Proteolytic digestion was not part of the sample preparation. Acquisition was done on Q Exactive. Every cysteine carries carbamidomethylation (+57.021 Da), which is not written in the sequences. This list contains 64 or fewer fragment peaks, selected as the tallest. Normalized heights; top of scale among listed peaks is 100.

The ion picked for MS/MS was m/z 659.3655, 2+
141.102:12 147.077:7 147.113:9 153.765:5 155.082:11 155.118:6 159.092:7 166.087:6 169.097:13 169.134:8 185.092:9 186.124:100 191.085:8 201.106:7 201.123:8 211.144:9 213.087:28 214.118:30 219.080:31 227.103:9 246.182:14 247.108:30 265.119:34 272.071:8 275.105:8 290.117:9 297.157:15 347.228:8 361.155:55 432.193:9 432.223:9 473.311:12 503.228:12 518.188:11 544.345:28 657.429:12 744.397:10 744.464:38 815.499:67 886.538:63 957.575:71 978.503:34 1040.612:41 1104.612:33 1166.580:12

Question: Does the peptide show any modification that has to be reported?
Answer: Affirmative: oxidation on M3.

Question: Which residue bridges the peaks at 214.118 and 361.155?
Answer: The gap comes to 147.037. The residue that fits is methionine (M) with oxidation, residue mass 147.035.

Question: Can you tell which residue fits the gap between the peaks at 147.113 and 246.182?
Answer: It works out to 99.069, which fits valine (V) (residue mass 99.068).

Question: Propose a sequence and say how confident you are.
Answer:
1. NVM(ox)AAASIANIVK: 0.99

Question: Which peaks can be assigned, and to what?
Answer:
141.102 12 n/a
147.077 7 n/a
147.113 9 y1
153.765 5 n/a
155.082 11 n/a
155.118 6 n/a
159.092 7 n/a
166.087 6 n/a
169.097 13 n/a
169.134 8 n/a
185.092 9 n/a
186.124 100 a2
191.085 8 internal M(ox)A-CO
201.106 7 n/a
201.123 8 internal SI
211.144 9 n/a
213.087 28 n/a
214.118 30 b2
219.080 31 internal M(ox)A
227.103 9 n/a
246.182 14 y2
247.108 30 n/a
265.119 34 n/a
272.071 8 n/a
275.105 8 n/a
290.117 9 internal M(ox)AA
297.157 15 b3-CH4SO
347.228 8 n/a
361.155 55 b3
432.193 9 b4
432.223 9 n/a
473.311 12 y4
503.228 12 b5
518.188 11 n/a
544.345 28 y5
657.429 12 y6
744.397 10 n/a
744.464 38 y7
815.499 67 y8
886.538 63 y9
957.575 71 y10
978.503 34 n/a
1040.612 41 y11-CH4SO
1104.612 33 y11
1166.580 12 n/a

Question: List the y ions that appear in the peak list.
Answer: y1, y2, y4, y5, y6, y7, y8, y9, y10 and y11.

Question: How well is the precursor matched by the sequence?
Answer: The deviation from the calculated m/z of 659.3634 is +3.2 ppm.